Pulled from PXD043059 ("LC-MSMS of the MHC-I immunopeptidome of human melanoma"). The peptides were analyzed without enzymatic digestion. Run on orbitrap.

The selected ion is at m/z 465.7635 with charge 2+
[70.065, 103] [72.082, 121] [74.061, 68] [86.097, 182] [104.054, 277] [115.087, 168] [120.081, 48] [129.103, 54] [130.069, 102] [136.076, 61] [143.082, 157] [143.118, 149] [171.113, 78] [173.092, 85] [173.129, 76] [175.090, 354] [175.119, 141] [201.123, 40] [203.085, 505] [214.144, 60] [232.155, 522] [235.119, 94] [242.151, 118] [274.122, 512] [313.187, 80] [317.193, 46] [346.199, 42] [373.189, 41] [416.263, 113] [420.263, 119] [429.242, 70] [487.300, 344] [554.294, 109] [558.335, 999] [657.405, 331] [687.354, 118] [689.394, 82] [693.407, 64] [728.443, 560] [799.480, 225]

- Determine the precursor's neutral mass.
  929.512 Da, found by subtracting 1.00728 from the m/z and multiplying the difference by 2.

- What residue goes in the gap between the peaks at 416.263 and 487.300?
  With a residue mass of 71.037, alanine (A) matches the gap of 71.037.

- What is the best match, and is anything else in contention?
  MAAVAAVAAR
P(correct): 99%
Next best: nothing close

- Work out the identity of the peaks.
  72.082 [immonium V] | 104.054 [immonium M] | 115.087 [int AA-CO] | 143.082 [int AA] | 143.118 [int AV-CO] | 171.113 [int AV] | 175.090 [a2] | 175.119 [y1] | 203.085 [b2] | 242.151 [int AAV] | 274.122 [b3] | 313.187 [int AAVA] | 317.193 [y3] | 373.189 [b4] | 416.263 [y4] | 487.300 [y5] | 558.335 [y6] | 657.405 [y7] | 728.443 [y8] | 799.480 [y9]

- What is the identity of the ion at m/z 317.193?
  m/z: 317.193 | Ion: y3 | Description: the last 3 residues (AAR), charge 1+

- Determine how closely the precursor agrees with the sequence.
  Referenced to the computed m/z of 465.7631, the error is +0.8 ppm.